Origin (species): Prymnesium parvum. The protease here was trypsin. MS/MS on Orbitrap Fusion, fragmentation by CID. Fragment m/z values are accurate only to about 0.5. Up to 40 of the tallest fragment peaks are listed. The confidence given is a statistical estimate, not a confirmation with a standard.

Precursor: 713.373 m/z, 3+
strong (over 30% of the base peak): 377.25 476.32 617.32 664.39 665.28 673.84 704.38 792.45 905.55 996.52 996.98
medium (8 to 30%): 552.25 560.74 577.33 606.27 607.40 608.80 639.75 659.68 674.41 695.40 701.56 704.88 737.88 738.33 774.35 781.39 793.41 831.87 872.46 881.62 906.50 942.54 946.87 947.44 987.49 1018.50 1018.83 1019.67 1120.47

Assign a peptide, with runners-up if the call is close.
YSDLKQENAALLQSTVMVK (firm)

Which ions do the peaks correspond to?
377.25 y3; 476.32 y4; 552.25 b10-NH3²⁺ or b10-H2O²⁺; 560.74 b10²⁺; 577.33 y5; 608.80 b11-NH3²⁺ or b11-H2O²⁺; 617.32 b11²⁺; 664.39 y6; 665.28 y6 isotope; 673.84 b12²⁺; 737.88 b13²⁺; 774.35 y7-H2O; 781.39 b14²⁺; 792.45 y7; 793.41 y7 isotope; 831.87 b15²⁺; 872.46 b16-H2O²⁺; 881.62 b16²⁺; 905.55 y8; 906.50 y8 isotope; 947.44 b17²⁺; 987.49 b18-H2O²⁺; 996.52 b18²⁺; 1018.50 y9; 1120.47 b10

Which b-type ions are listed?
b10, b11, b12, b13, b14, b15, b16, b17 and b18.